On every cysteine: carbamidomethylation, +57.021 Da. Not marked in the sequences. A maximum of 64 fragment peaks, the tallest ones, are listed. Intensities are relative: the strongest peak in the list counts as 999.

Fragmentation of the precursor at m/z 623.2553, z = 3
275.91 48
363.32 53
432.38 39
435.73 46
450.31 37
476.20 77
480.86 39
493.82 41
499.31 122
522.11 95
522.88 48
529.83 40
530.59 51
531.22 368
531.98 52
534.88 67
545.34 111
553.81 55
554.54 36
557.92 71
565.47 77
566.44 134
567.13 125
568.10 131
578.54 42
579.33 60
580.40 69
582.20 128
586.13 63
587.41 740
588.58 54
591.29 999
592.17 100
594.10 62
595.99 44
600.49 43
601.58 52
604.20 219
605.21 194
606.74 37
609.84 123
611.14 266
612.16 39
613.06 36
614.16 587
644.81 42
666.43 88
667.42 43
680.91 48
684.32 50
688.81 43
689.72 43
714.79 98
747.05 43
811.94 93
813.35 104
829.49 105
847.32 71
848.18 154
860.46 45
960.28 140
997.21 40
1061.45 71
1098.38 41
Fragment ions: 604.20 = y5 | 476.20 = y8++ +DTM | 567.13 = b10++ | 811.94 = b14++ | 847.32 = b15++ +A
Match: FHTEAESDDTMNDEAR
Assignment confidence: 99%
Other candidates: none in contention
Modifications: none
Molecular formula: C74H110N22O33S
Theoretical neutral mass: 1866.7326 Da
Matched intensity: 8%
Bond coverage: 5 of 15
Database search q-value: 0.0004
Protein match: Arginine--tRNA ligase (argS, A0A2T5IM40)
Position in protein: 197-212

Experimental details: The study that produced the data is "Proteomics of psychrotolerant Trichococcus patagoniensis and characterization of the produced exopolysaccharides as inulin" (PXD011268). Species: Trichococcus patagoniensis. Peptides were produced with trypsin as the protease. MS/MS on LTQ Orbitrap, fragmentation by CID. MS2 resolution: low (0.5 m/z tolerance).